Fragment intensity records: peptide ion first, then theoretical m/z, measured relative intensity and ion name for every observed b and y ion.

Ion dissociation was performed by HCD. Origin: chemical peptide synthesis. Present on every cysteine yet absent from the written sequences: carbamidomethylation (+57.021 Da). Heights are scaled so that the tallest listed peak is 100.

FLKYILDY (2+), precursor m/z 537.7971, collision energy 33
<peaks>
182.081/100.0 "y1"
261.160/14.0 "b2"
297.108/65.0 "y2"
333.205/1.0 "b5++"
389.255/11.0 "b3"
410.192/4.0 "y3"
447.260/2.0 "b7++"
523.276/1.0 "y4"
552.318/44.0 "b4"
665.402/45.0 "b5"
686.340/1.0 "y5"
778.486/19.0 "b6"
814.435/32.0 "y6"
893.513/14.0 "b7"
927.519/6.0 "y7"
</peaks>

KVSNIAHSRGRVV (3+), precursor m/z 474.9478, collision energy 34
<peaks>
228.171/2.0 "b2"
441.257/3.0 "y8++"
497.799/4.0 "y9++"
554.820/6.0 "y10++"
598.336/100.0 "y11++"
647.871/61.0 "y12++"
</peaks>

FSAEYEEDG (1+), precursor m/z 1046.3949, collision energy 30
<peaks>
191.066/28.0 "y2"
235.108/29.0 "b2"
306.145/28.0 "b3"
320.109/24.0 "y3"
435.187/100.0 "b4"
598.251/17.0 "b5"
612.215/18.0 "y5"
727.293/14.0 "b6"
</peaks>

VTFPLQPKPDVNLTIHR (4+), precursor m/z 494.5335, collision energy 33
<peaks>
175.119/41.0 "y1"
176.108/3.0 "y4+++"
201.123/46.0 "b2"
213.135/2.0 "y3++"
263.658/8.0 "y4++"
312.178/24.0 "y2"
320.200/8.0 "y5++"
348.192/2.0 "b3"
377.222/3.0 "y6++"
425.262/49.0 "y3"
426.756/3.0 "y7++"
473.269/3.0 "y12+++"
526.310/100.0 "y4"
532.796/37.0 "y9++"
543.314/30.0 "y14+++"
592.337/11.0 "y15+++"
596.844/14.0 "y10++"
639.394/36.0 "y5"
645.370/58.0 "y11++"
709.399/3.0 "y12++"
753.437/40.0 "y6"
765.941/17.0 "y13++"
814.468/31.0 "y14++"
852.505/18.0 "y7"
967.532/7.0 "y8"
1064.585/66.0 "y9"
1289.732/21.0 "y11"
</peaks>

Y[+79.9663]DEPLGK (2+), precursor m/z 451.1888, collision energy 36
<peaks>
147.113/40.0 "y1"
204.134/100.0 "y2"
317.218/26.0 "y3"
359.064/12.0 "b2"
414.271/65.0 "y4"
488.106/3.0 "b3"
543.314/8.0 "y5"
658.341/11.0 "y6"
</peaks>

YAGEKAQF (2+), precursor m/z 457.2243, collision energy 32
<peaks>
166.086/44.0 "y1"
235.108/54.0 "b2"
292.129/5.0 "b3"
294.145/10.0 "y2"
493.277/28.0 "y4"
622.320/8.0 "y5"
679.341/100.0 "y6"
748.362/12.0 "b7"
750.378/68.0 "y7"
</peaks>

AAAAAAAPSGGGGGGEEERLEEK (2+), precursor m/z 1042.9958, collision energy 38
<peaks>
143.081/35.0 "b2"
147.113/3.0 "y1"
214.119/95.0 "b3"
276.155/3.0 "y2"
285.156/95.0 "b4"
356.193/100.0 "b5"
405.198/2.0 "y3"
427.230/57.0 "b6"
498.267/6.0 "b7"
518.282/2.0 "y4"
674.383/13.0 "y5"
702.323/4.0 "y14++"
745.840/7.0 "y15++"
794.366/15.0 "y16++"
803.426/18.0 "y6"
829.884/6.0 "y17++"
932.468/8.0 "y7"
1024.481/3.0 "b15"
1061.511/3.0 "y8"
1118.532/3.0 "y9"
1175.554/3.0 "y10"
1232.575/6.0 "y11"
1289.597/8.0 "y12"
1346.618/10.0 "y13"
1403.640/18.0 "y14"
1490.672/14.0 "y15"
1587.724/83.0 "y16"
1658.762/18.0 "y17"
1729.799/9.0 "y18"
1800.836/3.0 "y19"
</peaks>